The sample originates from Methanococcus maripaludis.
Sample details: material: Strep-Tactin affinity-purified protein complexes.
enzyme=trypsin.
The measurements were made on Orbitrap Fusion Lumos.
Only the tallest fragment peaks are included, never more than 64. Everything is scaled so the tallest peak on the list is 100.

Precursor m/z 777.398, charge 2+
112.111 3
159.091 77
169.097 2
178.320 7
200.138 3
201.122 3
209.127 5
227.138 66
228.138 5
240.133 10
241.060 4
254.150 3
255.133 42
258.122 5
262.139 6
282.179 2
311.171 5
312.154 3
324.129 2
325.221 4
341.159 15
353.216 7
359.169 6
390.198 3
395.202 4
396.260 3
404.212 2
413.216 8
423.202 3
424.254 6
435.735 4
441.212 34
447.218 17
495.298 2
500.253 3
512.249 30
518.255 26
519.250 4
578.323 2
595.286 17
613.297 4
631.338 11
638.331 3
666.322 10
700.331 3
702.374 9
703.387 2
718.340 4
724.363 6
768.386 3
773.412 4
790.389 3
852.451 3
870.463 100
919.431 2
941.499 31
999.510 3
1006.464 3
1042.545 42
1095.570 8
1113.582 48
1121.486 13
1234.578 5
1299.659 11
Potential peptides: {"(+26)-DLWATAPAAIAGQDK": "highly likely"}
Backbone bonds with an ion: 12 of 14 | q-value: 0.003 | Protein's organism: Methanococcus maripaludis | Order not shown by the fragments: D1-L2, D14-K15
Identified fragments: 870.463 is y(9); 159.091 is imm. W; 227.138 is a(2); 1113.582 is y(12); 1042.545 is y(11); 255.133 is b(2); 441.212 is b(3); 941.499 is y(10); 512.249 is b(4); 518.255 is y(5); 595.286 is b(5)-18; 447.218 is y(4); 341.159 is int(WAT-18); 631.338 is y(6); 1299.659 is y(13); 240.133 is int(APA); 666.322 is b(6)-18; 702.374 is y(7); 1095.570 is y(12)-18; 413.216 is a(3); 353.216 is int(PAAI); 424.254 is int(PAAIA); 262.139 is y(2); 359.169 is int(WAT); 258.122 is int(WA); 311.171 is int(APAA); 613.297 is b(5); 773.412 is y(8); 435.735 is y(9)^2+; 768.386 is parent-18^2+; 852.451 is y(9)-18; 423.202 is b(3)-18; 390.198 is y(3); 169.097 is int(AP)